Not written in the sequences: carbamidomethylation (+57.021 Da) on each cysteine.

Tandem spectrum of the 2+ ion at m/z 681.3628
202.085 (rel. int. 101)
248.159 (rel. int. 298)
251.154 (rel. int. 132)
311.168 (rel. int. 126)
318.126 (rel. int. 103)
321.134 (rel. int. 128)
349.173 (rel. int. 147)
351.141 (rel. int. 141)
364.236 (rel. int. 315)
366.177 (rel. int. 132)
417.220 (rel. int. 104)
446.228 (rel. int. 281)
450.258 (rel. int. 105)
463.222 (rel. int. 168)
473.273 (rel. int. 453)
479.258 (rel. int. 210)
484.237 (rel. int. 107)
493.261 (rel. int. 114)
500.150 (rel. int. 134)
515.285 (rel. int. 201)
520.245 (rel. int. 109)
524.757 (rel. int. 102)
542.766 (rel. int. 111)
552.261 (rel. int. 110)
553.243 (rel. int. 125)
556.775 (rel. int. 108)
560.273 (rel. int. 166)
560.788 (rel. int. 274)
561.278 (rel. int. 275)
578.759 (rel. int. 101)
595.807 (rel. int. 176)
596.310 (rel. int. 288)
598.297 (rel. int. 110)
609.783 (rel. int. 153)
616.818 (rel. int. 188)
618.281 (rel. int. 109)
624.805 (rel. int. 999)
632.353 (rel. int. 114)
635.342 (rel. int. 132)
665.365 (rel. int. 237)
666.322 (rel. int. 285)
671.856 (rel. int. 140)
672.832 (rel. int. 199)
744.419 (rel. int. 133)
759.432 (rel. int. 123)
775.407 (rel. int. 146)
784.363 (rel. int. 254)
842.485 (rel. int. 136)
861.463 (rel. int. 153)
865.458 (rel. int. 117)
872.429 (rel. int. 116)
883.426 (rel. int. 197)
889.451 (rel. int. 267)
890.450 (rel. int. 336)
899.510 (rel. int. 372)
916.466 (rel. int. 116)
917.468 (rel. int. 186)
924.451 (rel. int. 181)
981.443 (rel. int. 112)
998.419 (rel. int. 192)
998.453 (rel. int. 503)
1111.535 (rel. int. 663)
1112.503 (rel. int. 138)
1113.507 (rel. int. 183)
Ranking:
  IGYEGVRNPQTK 99%
Formula: C59H96N18O19
Calculated mass: 1360.7099 Da
Precursor mass error: +0.8 ppm
Intensity explained: 20%
Cleavages seen: 6 of 11
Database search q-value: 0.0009
Matched peaks: 248.16 is y2, 450.26 is y8²⁺, 463.22 is b4, 473.27 is y4, 520.25 is b5, 596.31 is y10²⁺, 775.41 is b7, 842.49 is y7, 861.46 is a8, 872.43 is b8-NH3, 889.45 is b8, 899.51 is y8
Apparently also in the isolation window: IHIDVSHNPSDK/2 at m/z 681.34, with 349.17 is y3, 364.24 is b3, 446.23 is y4, 479.26 is b4, 665.37 is b6, 784.36 is y7, 883.43 is y8, 916.47 is b8, 998.45 is y9, 1111.54 is y10

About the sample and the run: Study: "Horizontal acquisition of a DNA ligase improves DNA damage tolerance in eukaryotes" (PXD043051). The sample is from Adineta vaga. Sample conditions: material: whole animal soluble protein extract. Proteolytic enzyme: trypsin. Instrument | timsTOF Pro.